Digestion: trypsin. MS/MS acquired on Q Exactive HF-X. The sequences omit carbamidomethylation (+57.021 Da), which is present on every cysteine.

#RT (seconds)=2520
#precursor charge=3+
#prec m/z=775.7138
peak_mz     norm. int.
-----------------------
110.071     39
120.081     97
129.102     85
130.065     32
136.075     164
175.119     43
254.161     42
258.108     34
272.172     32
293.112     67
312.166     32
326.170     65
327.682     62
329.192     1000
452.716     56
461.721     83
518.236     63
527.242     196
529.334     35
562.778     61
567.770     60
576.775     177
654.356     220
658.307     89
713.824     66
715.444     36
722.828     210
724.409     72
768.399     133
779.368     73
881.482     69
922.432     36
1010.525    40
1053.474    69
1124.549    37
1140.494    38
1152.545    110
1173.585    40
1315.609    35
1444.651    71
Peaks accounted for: -
Proposed peptides: unidentified